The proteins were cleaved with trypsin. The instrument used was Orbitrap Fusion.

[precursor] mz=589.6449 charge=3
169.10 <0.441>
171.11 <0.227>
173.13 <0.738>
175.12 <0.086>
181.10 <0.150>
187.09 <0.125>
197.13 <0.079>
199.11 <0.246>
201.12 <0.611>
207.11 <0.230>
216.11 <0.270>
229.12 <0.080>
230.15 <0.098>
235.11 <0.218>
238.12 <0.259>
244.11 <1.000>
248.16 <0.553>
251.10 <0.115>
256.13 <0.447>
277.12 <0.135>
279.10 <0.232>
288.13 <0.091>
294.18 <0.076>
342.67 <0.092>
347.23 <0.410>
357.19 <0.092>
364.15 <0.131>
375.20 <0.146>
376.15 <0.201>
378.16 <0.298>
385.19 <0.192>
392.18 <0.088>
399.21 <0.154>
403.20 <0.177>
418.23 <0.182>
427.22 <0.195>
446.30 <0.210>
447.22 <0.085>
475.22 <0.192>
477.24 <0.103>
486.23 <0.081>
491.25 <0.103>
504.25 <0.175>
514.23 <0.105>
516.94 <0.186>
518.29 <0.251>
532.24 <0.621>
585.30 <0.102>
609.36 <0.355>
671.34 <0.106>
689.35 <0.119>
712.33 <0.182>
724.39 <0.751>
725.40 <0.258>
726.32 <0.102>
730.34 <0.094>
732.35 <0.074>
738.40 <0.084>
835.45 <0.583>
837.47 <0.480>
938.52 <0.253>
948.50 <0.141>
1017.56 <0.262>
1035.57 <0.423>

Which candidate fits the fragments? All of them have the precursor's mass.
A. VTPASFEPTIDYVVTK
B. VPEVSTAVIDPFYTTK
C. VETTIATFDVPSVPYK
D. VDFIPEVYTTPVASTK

A: VTPASFEPTIDYVVTK. Matched b and y fragment ions: 11 for A, 2 for B, 1 for C and 1 for D.

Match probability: 99%
Identified fragments:
248.16 → y_2
347.23 → y_3
446.30 → y_4
609.36 → y_5
724.39 → y_6
837.47 → y_7
938.52 → y_8
1035.57 → y_9
518.29 → y_9++
201.12 → b_2
732.35 → b_7
230.15 → y_2-H2O
1017.56 → y_9-H2O
585.30 → b_6-H2O
173.13 → a_2
238.12 → PAS-H2O internal
256.13 → PAS internal
364.15 → SFE internal
378.16 → DYV internal
392.18 → IDY internal
403.20 → PASF internal
427.22 → PTID internal
475.22 → FEPT internal
477.24 → DYVV internal
491.25 → IDYV internal
532.24 → PASFE internal
689.35 → PTIDYV internal